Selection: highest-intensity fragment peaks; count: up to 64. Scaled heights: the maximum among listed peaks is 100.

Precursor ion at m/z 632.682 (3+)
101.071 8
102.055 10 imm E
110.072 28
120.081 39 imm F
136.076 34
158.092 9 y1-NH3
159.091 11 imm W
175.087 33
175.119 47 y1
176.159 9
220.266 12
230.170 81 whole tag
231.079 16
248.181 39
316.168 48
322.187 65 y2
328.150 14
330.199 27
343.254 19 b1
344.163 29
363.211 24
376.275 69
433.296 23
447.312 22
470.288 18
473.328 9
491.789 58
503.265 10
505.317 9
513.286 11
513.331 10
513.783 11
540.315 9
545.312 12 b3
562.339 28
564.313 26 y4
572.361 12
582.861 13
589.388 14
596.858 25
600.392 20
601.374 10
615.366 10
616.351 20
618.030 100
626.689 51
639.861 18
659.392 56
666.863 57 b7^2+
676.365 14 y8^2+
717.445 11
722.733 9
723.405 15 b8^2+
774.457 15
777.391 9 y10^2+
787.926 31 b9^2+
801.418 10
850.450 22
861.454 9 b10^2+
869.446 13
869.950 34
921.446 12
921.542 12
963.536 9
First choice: (tmt)-ISDK(tmt)EWDIEFR
Est. probability: 98%
Other candidates: nothing close
Chemical formula: C81[13C]8H136N18[15N]2O25; Share of listed intensity explained: 29%; Bonds covered: 6 of 10; Species: Oceanidesulfovibrio marinus; Neutral mass: 1895.024 Da; Order not shown by the fragments: S2-D3, K4-D7

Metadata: Sample from Oceanidesulfovibrio marinus. Sample conditions: run type: fraction series; strain: CS1; material: cells. Digestion protease: trypsin. The instrument was Q Exactive Plus, and the fragmentation method was HCD.